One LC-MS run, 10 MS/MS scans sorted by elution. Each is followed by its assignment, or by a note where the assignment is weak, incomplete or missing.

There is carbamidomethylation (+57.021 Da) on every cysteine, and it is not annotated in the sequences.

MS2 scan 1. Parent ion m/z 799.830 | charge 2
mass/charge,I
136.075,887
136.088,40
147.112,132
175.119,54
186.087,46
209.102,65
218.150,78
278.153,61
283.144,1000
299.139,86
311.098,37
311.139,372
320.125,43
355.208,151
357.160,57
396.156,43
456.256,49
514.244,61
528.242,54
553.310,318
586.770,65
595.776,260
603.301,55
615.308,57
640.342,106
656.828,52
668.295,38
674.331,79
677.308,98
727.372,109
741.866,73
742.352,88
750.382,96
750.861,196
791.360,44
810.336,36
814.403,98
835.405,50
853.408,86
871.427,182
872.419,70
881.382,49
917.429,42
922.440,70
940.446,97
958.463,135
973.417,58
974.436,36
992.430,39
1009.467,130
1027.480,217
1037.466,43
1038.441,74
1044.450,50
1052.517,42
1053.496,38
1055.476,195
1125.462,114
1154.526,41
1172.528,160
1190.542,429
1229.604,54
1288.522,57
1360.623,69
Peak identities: 147.112 -> y1 | 218.150 -> y2 | 355.208 -> y3 | 456.256 -> y4 | 553.310 -> y5 | 640.342 -> y6 | 727.372 -> y7 | 814.403 -> y8 | 871.427 -> y9 | 958.463 -> y10 | 1125.462 -> y11 | 1288.522 -> y12 | 311.139 -> b2 | 853.408 -> y9-H2O | 940.446 -> y10-H2O | 1027.480 -> y11-H3PO4 | 514.244 -> y11-H3PO4++ | 1190.542 -> y12-H3PO4 | 595.776 -> y12-H3PO4++ | 677.308 -> y13-H3PO4++ | 283.144 -> a2 | 209.102 -> HA internal | 136.075 -> imm. Y
What it could be:
1) FYYS[Phospho]SGSSSPTHAK (confidence 85%)
2) FYYSS[Phospho]GSSSPTHAK (confidence 15%)
The doubt is over which residue is modified.
Elemental formula: C68H96N17O26P | Theoretical neutral mass: 1597.6450 Da | Explained intensity: 65% | Backbone bonds with an ion: 12 of 13 | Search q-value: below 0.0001 | Residues whose order the peaks leave open: F1-Y2

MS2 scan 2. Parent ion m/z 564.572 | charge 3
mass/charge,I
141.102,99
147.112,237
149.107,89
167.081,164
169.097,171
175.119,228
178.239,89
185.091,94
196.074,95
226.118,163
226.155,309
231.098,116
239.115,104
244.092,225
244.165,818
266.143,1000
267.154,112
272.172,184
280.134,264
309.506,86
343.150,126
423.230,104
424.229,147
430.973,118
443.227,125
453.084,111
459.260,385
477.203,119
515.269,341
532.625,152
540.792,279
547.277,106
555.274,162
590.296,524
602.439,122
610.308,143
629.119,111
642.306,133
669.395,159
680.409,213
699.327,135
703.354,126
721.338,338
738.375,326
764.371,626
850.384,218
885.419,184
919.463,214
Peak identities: 147.112 -> y1 | 244.165 -> y2 | 459.260 -> y4 | 590.296 -> y5 | 721.338 -> y6 | 850.384 -> y7 | 226.155 -> y2-H2O | 244.092 -> b3-H3PO4
What it could be:
1) SS[Phospho]SKGSVEEMMSQPK (confidence 30%)
2) S[Phospho]SSKGSVEEMMSQPK (confidence 30%)
3) SSS[Phospho]KGSVEEMMSQPK (confidence 20%)
4) SSSKGS[Phospho]VEEMMSQPK (confidence 15%)
The doubt is over which residue is modified.

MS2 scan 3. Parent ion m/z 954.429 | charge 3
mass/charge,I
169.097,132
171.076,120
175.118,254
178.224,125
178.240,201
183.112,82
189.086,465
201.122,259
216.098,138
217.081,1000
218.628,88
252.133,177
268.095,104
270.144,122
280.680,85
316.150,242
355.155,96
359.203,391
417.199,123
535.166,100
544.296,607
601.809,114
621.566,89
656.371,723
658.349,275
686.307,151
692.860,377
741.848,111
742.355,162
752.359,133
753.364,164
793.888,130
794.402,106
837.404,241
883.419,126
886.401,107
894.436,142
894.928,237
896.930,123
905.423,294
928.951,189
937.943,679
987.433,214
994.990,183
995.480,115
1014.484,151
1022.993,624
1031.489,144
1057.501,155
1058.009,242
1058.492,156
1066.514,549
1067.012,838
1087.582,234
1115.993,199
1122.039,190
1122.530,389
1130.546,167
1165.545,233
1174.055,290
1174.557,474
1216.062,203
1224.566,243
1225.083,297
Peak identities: 175.118 -> y1 | 656.371 -> y6 | 1087.582 -> y10 | 544.296 -> y10++ | 601.809 -> y11++ | 658.349 -> y12++ | 741.848 -> y13++ | 886.401 -> y16++ | 217.081 -> b2 | 316.150 -> b3 | 417.199 -> b4 | 692.860 -> y13-H3PO4++ | 793.888 -> y15-H3PO4++ | 837.404 -> y16-H3PO4++ | 894.436 -> y17-H3PO4++ | 937.943 -> y18-H3PO4++ | 1022.993 -> y20-H3PO4++ | 1066.514 -> y21-H3PO4++ | 1130.546 -> y22-H3PO4++ | 1174.055 -> y23-H3PO4++ | 189.086 -> a2 | 183.112 -> VT-H2O internal | 201.122 -> VT internal | 216.098 -> SQ internal | 742.355 -> y13++ iso1 | 1067.012 -> y21-H3PO4++ iso1 | 1174.557 -> y23-H3PO4++ iso1
What it could be:
1) SEVTSQSGLSNSSDS[Phospho]LDSSTRPPSVTR (confidence 98%)
Elemental formula: C110H186N35O52P | Theoretical neutral mass: 2860.2724 Da | Explained intensity: 59% | Backbone bonds with an ion: 10 of 26 | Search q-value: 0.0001 | Residues whose order the peaks leave open: S1-E2, S5-N11, S12-D14, S18-R21, P22-T26

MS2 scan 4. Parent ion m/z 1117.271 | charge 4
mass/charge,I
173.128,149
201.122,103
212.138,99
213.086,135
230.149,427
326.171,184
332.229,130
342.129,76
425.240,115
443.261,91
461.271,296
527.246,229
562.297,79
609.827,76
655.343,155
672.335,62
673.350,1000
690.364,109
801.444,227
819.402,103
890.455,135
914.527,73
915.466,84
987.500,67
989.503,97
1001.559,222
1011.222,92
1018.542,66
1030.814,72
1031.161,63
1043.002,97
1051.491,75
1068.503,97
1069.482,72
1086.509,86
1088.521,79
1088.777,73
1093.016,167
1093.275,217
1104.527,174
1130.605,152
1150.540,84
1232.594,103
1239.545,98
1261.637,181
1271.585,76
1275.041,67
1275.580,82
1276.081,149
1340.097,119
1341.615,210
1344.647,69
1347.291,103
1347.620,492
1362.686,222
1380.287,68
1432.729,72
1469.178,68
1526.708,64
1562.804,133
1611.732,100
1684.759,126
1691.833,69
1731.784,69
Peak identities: 332.229 -> y3 | 461.271 -> y4 | 673.350 -> y6 | 801.444 -> y7 | 914.527 -> y8 | 1001.559 -> y9 | 1130.605 -> y10 | 1261.637 -> y11 | 1362.686 -> y12 | 1562.804 -> y14 | 1691.833 -> y15 | 672.335 -> y18+++ | 1051.491 -> y19++ | 1271.585 -> y33+++ | 1347.620 -> y35+++ | 201.122 -> b2 | 609.827 -> b11++ | 1432.729 -> b13 | 443.261 -> y4-H2O | 655.343 -> y6-H2O | 1043.002 -> y19-NH3++ | 1150.540 -> y21-H3PO4++ | 1275.580 -> y23-H3PO4++ | 1340.097 -> y24-H3PO4++ | 173.128 -> a2 | 212.138 -> TK-H2O internal | 213.086 -> PD internal | 230.149 -> TK internal | 326.171 -> PDL internal | 342.129 -> PDE internal | 425.240 -> PDLV internal | 527.246 -> PDEGK internal | 562.297 -> PDLVH internal | 1276.081 -> y23-H3PO4++ iso1
What it could be:
1) VTKPDLVHQEAVDKEESYES[Phospho]SGEHESLTMESLKPDEGKK (confidence 60%)
2) VTKPDLVHQEAVDKEESYESS[Phospho]GEHESLTMESLKPDEGKK (confidence 20%)
3) VTKPDLVHQEAVDKEES[Phospho]YESSGEHESLTMESLKPDEGKK (confidence 15%)
The doubt is over which residue is modified.

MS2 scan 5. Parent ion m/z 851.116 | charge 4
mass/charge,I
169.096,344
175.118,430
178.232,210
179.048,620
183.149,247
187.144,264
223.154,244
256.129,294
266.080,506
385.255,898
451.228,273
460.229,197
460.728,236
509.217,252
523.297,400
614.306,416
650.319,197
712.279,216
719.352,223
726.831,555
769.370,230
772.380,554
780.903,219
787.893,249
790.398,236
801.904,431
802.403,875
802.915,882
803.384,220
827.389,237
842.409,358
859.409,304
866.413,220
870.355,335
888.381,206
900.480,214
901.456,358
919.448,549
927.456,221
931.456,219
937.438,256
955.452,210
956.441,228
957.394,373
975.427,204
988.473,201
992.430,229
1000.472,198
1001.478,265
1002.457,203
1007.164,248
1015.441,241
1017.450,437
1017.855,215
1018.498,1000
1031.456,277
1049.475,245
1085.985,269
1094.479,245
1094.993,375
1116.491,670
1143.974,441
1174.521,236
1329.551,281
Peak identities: 175.118 -> y1 | 385.255 -> y3 | 712.279 -> y5 | 870.355 -> y7 | 957.394 -> y8 | 888.381 -> b7 | 509.217 -> b8++ | 1116.491 -> b9 | 1000.472 -> b18++ | 614.306 -> y5-H3PO4 | 772.380 -> y7-H3PO4 | 859.409 -> y8-H3PO4 | 1031.456 -> y10-H3PO4 | 1094.479 -> y22-H3PO4++ | 790.398 -> b7-H3PO4 | 919.448 -> b8-H3PO4 | 460.229 -> b8-H3PO4++ | 726.831 -> b13-H2O++ | 256.129 -> PAS internal
What it could be:
1) SKKYS[Phospho]DVEVPASVTGHSFASDGDSGTCS[Phospho]PLR (confidence 50%)
2) S[Phospho]KKYSDVEVPASVTGHSFASDGDSGTCS[Phospho]PLR (confidence 40%)
The doubt is over which residue is modified.

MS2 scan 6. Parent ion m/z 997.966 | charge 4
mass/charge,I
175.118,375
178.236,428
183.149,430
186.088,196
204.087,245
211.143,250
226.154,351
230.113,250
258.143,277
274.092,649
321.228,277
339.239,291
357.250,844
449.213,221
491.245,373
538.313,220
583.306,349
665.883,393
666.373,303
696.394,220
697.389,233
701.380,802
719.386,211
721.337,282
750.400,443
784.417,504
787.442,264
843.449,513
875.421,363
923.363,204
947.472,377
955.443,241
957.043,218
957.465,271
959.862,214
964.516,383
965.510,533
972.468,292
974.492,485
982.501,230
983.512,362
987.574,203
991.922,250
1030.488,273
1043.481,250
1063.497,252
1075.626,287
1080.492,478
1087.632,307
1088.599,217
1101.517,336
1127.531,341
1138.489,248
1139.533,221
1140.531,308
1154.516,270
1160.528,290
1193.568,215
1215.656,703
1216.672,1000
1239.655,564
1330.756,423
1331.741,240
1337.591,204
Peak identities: 357.250 -> y3 | 1075.626 -> y9 | 538.313 -> y9++ | 1330.756 -> y12 | 665.883 -> y12++ | 339.239 -> y3-H2O | 583.306 -> y5-NH3 | 696.394 -> y6-NH3 | 1216.672 -> y11-NH3 | 1337.591 -> b12-H3PO4
What it could be:
1) T[Phospho]PSELHNDNFSLSTIAEGSHPNDDPSAPHKIQDPLK (confidence 45%)
2) TPS[Phospho]ELHNDNFSLSTIAEGSHPNDDPSAPHKIQDPLK (confidence 5%)
The doubt is over which residue is modified.

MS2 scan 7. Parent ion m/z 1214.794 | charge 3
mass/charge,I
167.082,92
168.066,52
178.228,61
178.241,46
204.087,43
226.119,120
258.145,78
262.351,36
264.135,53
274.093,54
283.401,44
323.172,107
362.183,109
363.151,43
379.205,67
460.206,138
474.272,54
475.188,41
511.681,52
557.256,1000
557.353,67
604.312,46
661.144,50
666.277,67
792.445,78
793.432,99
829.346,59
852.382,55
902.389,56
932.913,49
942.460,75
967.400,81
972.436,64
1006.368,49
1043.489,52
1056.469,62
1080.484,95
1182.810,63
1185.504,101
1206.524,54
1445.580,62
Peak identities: 666.277 -> y5 | 829.346 -> y6 | 1056.469 -> y8 | 1185.504 -> y9 | 258.145 -> y2-H2O
What it could be:
1) M[Oxidation]QS[Phospho]IARDS[Phospho]DEGSEEEFFDAHENLYCTEEK (confidence 20%)
2) M[Oxidation]QS[Phospho]IARDSDEGS[Phospho]EEEFFDAHENLYCTEEK (confidence 20%)
3) M[Oxidation]QSIARDS[Phospho]DEGS[Phospho]EEEFFDAHENLYCTEEK (confidence 20%)
The doubt is over which residue is modified.

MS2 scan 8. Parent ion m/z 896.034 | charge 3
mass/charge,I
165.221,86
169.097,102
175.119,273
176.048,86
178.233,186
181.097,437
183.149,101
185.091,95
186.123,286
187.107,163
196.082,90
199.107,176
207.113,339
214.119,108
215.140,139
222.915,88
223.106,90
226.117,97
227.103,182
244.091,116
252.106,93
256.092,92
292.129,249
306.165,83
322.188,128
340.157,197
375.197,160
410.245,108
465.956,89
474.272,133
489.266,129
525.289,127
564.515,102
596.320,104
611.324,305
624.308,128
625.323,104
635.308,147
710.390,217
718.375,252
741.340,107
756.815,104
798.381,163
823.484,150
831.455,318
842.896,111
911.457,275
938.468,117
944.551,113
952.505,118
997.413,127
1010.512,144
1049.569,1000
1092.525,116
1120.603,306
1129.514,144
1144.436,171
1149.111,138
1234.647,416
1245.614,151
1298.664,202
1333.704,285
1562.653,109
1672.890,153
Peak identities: 175.119 -> y1 | 322.188 -> y2 | 226.117 -> y3++ | 635.308 -> y5 | 798.381 -> y6 | 911.457 -> y7 | 1010.512 -> y8 | 214.119 -> b2 | 186.123 -> a2
What it could be:
1) NVTES[Phospho]S[Phospho]SFSGGDNPHVLYSPEFR (confidence 15%)
2) NVTES[Phospho]SS[Phospho]FSGGDNPHVLYSPEFR (confidence 15%)
3) NVTES[Phospho]SSFS[Phospho]GGDNPHVLYSPEFR (confidence 10%)
4) NVTESS[Phospho]S[Phospho]FSGGDNPHVLYSPEFR (confidence 10%)
The doubt is over which residue is modified.

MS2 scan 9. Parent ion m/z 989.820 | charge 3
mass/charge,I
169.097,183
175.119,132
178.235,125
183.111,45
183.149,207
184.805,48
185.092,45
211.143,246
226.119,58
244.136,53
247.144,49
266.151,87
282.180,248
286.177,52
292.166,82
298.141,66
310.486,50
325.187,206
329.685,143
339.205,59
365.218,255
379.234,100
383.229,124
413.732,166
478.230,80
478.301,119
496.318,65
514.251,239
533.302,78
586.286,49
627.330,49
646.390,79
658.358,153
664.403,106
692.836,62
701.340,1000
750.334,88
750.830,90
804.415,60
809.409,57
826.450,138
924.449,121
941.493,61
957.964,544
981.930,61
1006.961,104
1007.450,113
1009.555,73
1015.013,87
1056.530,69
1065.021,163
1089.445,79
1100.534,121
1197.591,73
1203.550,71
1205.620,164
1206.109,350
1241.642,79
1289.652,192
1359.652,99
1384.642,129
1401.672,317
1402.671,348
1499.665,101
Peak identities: 175.119 -> y1 | 658.358 -> y5 | 329.685 -> y5++ | 1499.665 -> y12 | 750.334 -> y12++ | 1006.961 -> y17++ | 1402.671 -> y25++ | 292.166 -> b2 | 826.450 -> y7-H3PO4 | 413.732 -> y7-H3PO4++ | 941.493 -> y8-H3PO4 | 1401.672 -> y12-H3PO4 | 701.340 -> y12-H3PO4++ | 957.964 -> y17-H3PO4++ | 1065.021 -> y19-H3PO4++ | 1100.534 -> y20-H3PO4++ | 1205.620 -> y22-H3PO4++ | 1289.652 -> y24-H3PO4++ | 169.097 -> PA internal | 183.149 -> PL-CO internal | 185.092 -> PS internal | 211.143 -> PL internal | 266.151 -> PAP internal | 282.180 -> APL internal | 286.177 -> LAT internal | 298.141 -> PAE internal | 379.234 -> PAPL internal | 383.229 -> PLAT internal | 514.251 -> PSTLD internal | 750.830 -> y12++ iso1
What it could be:
1) YKPAPLATLPSTLDPAEYDVS[Phospho]PETRR (confidence 90%)
Elemental formula: C129H204N33O45P | Theoretical neutral mass: 2966.4427 Da | Explained intensity: 64% | Backbone bonds with an ion: 6 of 25 | Residues whose order the peaks leave open: P3-L9, P10-D14, P15-S21, P22-R25

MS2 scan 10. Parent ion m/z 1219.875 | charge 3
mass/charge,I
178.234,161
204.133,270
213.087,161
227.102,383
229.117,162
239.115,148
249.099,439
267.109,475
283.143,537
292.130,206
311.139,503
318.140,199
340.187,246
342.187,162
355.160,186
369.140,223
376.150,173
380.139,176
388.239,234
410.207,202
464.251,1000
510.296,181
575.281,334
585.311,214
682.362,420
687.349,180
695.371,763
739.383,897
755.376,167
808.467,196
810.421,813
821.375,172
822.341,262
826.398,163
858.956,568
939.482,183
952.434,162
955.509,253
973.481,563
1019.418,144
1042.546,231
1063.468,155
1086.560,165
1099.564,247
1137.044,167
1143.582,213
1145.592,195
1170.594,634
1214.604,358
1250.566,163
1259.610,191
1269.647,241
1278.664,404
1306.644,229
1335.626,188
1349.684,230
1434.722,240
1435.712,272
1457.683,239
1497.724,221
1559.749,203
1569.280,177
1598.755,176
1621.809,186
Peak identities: 204.133 -> y2 | 464.251 -> y4 | 755.376 -> y6 | 826.398 -> y7 | 939.482 -> y8 | 1278.664 -> y11 | 1349.684 -> y12 | 267.109 -> b2 | 575.281 -> y5-NH3 | 249.099 -> b2-H2O | 380.139 -> b3-H2O | 239.115 -> a2 | 340.187 -> PEI internal | 376.150 -> PDY internal
What it could be:
1) EHMM[Oxidation]DGVT[Phospho]TRTFCGTPDYIAPEIIAYQPYGK (confidence 60%)
2) EHM[Oxidation]MDGVTTRTFCGTPDY[Phospho]IAPEIIAYQPYGK (confidence 10%)
3) EHM[Oxidation]MDGVTTRTFCGT[Phospho]PDYIAPEIIAYQPYGK (confidence 10%)
The doubt is over which residue is modified.

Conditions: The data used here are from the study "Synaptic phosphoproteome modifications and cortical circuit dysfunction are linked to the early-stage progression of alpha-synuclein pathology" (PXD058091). The sample comes from Mus musculus. Cortex homogenized in ammonium bicarbonate with inhibitors, acetone precipitated, reduced/alkylated (iodoethanol), barocycler trypsin digestion, C18 desalting, PolyMAC phosphopeptide enrichment; nanoLC C18 160-min gradient, Orbitrap Fusion Lumos DDA HCD. Sample details: strain: C57; material: sensorimotor cortex homogenate; treatment: alpha-synuclein preformed fibrils; time: 3 months post-injection; extract: phosphopeptide enrichment (PolyMAC). Digestion protease: trypsin. Fragmentation by HCD; spectra measured on Orbitrap Fusion Lumos.